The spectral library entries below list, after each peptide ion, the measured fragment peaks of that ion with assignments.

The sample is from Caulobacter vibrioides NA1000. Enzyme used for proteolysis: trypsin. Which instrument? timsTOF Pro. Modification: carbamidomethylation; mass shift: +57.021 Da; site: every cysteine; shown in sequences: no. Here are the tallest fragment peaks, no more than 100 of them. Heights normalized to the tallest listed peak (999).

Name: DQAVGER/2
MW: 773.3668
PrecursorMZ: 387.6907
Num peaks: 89
198.121 49
207.853 15
209.054 46
216.100 22 a2
226.081 61 b2-H2O
227.065 49 b2-NH3
227.096 35
244.092 76 b2
251.111 50
252.096 136
252.133 36
258.100 28
258.115 34
264.139 29
269.101 24
269.122 34
270.103 317
280.093 29
282.145 31
283.072 47
286.149 39 y2-H2O
287.136 41 a3
292.127 41
293.135 45
296.079 21
298.101 68 b3-NH3
303.167 23
304.163 92 y2
305.158 37
305.654 62
308.131 31
308.156 44
313.147 14
315.131 39 b3
320.172 43
325.164 50
326.147 71
327.157 22
329.148 34
331.650 64
333.651 38
339.167 44
340.661 87
341.156 55
344.159 231 y3-NH3
351.167 21
356.194 31 int(QAVG)
358.083 39
358.170 69
361.184 511 y3
368.398 10
370.127 14
371.167 36
379.163 25
383.201 33
408.190 47
408.232 25
427.177 28
428.218 58
443.221 168 y4-NH3
445.562 10
453.203 19 b5-H2O
454.225 69
457.210 12
458.220 25
460.252 711 y4
461.902 29
462.797 14
484.003 45
487.301 25
488.182 36
489.972 14
495.265 30
496.247 64
497.230 44
513.283 54 y5-H2O
514.263 34 y5-NH3
528.310 27
531.292 999 y5
532.493 14
541.268 62
546.259 32
557.277 37
615.300 25
624.317 30
633.307 24
641.307 32
642.324 191 y6-NH3
669.333 28
Match confidence: probable

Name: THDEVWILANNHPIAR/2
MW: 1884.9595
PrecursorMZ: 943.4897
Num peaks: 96
213.158 20
222.084 24
239.114 32 b2
250.125 27
278.117 13
283.138 21
292.100 32
354.141 37 b3
367.196 18
382.132 14 int(HDE)
404.125 20
411.130 23
415.269 22
441.291 12
455.186 31 a4
456.290 42 y4
465.175 35 b4-H2O
483.185 77 b4
510.170 17
519.249 22
520.693 20
554.260 18
556.260 16
573.297 12
582.246 135 b5
582.261 20
582.333 14
594.348 20
602.188 24
613.267 12
614.326 19
625.306 15
657.692 20
663.369 25
686.365 34
691.357 16
695.331 22
708.403 12
714.875 22
725.350 20
732.392 14
740.337 10
741.333 20
766.916 25 y13++
768.372 19
769.332 41
780.372 21
781.917 27
817.884 31
821.443 60 y7
822.768 12
824.427 28 y14++
825.444 50
852.401 11
856.753 12
860.275 22
881.408 33 b7
892.480 102 y8
893.450 16
921.538 24
927.982 20
934.491 22 precursor-H2O++
935.997 21
945.477 45
945.512 12
946.803 14
946.959 12
947.992 14
948.704 15
948.807 10
951.487 22
952.527 25
952.980 202
967.512 17
994.504 25 b8
1005.496 13
1005.551 55 y9
1006.572 30
1059.485 13
1060.493 36
1065.530 33 b9
1118.616 17
1118.659 66 y10
1158.563 13
1159.555 32
1229.578 16
1306.715 30
1392.661 45
1402.733 20
1403.777 15 y12
1430.665 20 b12
1436.858 13
1533.849 12
1868.932 57
1885.966 999 precursor
1886.886 120
Match confidence: confident